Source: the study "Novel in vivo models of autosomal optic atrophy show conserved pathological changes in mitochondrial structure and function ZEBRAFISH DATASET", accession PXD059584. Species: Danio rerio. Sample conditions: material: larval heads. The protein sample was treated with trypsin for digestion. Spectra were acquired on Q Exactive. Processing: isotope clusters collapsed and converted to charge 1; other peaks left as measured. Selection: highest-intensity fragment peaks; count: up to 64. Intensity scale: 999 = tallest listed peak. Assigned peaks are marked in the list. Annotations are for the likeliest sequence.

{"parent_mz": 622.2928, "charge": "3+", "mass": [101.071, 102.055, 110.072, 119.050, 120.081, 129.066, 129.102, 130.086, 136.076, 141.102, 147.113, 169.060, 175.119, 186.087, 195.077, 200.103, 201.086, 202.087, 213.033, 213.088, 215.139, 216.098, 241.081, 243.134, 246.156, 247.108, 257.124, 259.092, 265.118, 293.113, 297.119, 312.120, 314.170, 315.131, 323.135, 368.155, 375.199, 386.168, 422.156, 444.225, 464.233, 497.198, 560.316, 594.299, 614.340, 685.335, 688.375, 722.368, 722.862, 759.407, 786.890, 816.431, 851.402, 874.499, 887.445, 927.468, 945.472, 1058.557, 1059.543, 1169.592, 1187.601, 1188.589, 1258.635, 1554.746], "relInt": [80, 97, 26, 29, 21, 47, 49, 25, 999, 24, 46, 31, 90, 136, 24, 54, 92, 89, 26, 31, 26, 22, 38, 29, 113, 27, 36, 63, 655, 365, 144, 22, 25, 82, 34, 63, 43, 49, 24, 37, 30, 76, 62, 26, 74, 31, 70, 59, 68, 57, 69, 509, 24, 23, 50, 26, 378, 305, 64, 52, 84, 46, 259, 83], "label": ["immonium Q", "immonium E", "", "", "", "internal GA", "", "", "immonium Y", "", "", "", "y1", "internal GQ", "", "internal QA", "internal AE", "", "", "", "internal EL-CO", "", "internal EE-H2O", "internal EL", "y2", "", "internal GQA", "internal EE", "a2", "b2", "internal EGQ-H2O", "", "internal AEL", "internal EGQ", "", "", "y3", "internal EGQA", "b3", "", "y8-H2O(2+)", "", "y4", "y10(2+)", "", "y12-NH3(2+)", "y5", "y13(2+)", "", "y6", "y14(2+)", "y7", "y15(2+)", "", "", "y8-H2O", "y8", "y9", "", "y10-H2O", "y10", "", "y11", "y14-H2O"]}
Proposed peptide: YEEGQAELEGAQK[Carbamidomethyl]EAR
Reliability: highly likely
Modified residues: carbamidomethylation on K13
Formula: C77H121N23O31
Calculated mass: 1863.8599 Da
Matched intensity: 84%
Bond coverage: 14 of 15
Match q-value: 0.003